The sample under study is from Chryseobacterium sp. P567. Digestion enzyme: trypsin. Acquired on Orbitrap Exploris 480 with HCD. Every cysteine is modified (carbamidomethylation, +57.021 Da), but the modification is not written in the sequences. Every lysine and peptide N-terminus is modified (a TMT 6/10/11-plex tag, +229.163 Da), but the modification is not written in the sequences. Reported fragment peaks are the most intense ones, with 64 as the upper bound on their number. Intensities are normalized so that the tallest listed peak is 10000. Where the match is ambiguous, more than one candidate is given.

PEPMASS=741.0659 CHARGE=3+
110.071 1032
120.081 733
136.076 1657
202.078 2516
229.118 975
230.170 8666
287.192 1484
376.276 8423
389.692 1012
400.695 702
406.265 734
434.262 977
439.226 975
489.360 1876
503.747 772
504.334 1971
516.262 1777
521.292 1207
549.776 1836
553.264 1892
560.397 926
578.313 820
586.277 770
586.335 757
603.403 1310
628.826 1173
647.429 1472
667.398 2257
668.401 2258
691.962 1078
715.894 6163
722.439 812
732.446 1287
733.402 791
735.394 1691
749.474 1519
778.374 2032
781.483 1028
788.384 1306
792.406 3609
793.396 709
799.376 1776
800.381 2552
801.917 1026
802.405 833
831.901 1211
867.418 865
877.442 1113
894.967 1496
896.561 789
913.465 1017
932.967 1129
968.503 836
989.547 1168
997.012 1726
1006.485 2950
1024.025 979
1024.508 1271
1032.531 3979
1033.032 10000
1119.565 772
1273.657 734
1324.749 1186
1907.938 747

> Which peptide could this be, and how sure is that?
1) YCPQVEILGEAENIK: 0.90
2) YCPQVELLGEAENIK: 0.10

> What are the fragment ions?
230.170 intact tag; 376.276 y1; 1006.485 b6; 778.374 b4; 553.264 b2; 489.360 y2; 735.394 parent-NH3+++; 136.076 immonium Y; 603.403 y3; 732.446 y4; 989.547 y7; 877.442 b5; 1119.565 b7

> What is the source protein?
Response regulator transcription factor (EU348_16605, A0A411DQW0, Chryseobacterium indologenes), residues 25 to 39 (other genes whose proteins hold it: 4).

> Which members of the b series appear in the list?
b2, b4, b5, b6 and b7.